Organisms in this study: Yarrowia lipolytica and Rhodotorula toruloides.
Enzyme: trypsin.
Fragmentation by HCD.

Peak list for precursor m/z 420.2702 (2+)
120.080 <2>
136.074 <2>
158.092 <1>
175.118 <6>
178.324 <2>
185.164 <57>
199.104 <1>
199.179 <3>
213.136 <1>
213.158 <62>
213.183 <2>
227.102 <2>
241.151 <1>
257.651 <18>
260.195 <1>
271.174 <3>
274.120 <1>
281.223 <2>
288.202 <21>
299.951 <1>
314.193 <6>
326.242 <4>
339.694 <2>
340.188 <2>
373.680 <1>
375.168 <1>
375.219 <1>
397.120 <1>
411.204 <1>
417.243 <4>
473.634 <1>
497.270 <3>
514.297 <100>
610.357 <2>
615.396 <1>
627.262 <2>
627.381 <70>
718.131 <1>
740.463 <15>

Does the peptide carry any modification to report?
No, there is none to report.

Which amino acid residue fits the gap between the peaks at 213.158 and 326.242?
For a gap of 113.084, the match is leucine or isoleucine (L/I), with residue mass 113.084.

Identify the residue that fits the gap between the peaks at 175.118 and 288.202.
The gap amounts to 113.084; the matching residue is leucine or isoleucine (L/I) at residue mass 113.084.

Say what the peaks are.
175.118: y1
288.202: y2
417.243: y3
514.297: y4
257.651: y4²⁺
627.381: y5
314.193: y5²⁺
740.463: y6
213.158: b2
326.242: b3
158.092: y1-NH3
271.174: y2-NH3
497.270: y4-NH3
610.357: y5-NH3
185.164: a2
227.102: PE internal
340.188: LPE internal

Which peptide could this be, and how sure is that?
VLLPELR
ID confidence: 99%

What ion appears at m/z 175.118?
The signal at m/z 175.118 corresponds to y1, namely the last residue (R), charge 1+.

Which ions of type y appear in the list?
y1, y2, y3, y4, y5 and y6.

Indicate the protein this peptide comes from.
Amine oxidase domain-containing protein (AAT19DRAFT_10370, A0A2T0A0I1, Rhodotorula toruloides), residues 436 to 442; the same sequence is also encoded elsewhere (other genes: 3).

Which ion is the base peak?
m/z 514.297 corresponds to y4, i.e. the last 4 residues (PELR), charge 1+.